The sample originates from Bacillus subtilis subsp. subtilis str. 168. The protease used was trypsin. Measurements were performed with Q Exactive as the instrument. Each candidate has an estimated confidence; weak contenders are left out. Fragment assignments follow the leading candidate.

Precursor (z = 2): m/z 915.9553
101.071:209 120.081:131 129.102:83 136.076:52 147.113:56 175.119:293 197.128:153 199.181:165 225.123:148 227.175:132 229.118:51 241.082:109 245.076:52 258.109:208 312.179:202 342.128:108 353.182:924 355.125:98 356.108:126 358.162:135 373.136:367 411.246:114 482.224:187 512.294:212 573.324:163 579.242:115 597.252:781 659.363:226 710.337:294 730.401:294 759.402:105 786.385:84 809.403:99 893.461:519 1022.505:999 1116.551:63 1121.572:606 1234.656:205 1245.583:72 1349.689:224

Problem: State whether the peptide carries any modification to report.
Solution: Yes, list cyclisation to pyroglutamate on the N-terminus.

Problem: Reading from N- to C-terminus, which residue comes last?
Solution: Arginine, symbol R.

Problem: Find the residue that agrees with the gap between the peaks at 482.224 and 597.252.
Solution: The residue matching the gap of 115.028 is aspartate (D), residue mass 115.027.

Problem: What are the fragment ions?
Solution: 175.119 -> y1 +R, 312.179 -> y2 +H, 411.246 -> y3 +V, 512.294 -> y4 +T, 659.363 -> y5 +F, 730.401 -> y6 +A, 893.461 -> y7 +Y, 1022.505 -> y8 +E, 1121.572 -> y9 +V, 1234.656 -> y10 +L, 1349.689 -> y11 +D, 225.123 -> b2 +[Gln->pyro-Glu]-QI, 353.182 -> b3 +Q, 482.224 -> b4 +E, 597.252 -> b5 +D, 710.337 -> b6 +L, 809.403 -> b7 +V, 579.242 -> b5-H2O, 197.128 -> a2, 229.118 -> int DL, 245.076 -> int ED, 258.109 -> int QE, 355.125 -> int QED-H2O, 358.162 -> int EDL, 373.136 -> int QED, 101.071 -> imm. Q, 120.081 -> imm. F, 136.076 -> imm. Y

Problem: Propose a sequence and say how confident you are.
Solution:
* [Gln->pyro-Glu]-QIQEDLVEYAFTVHR 0.99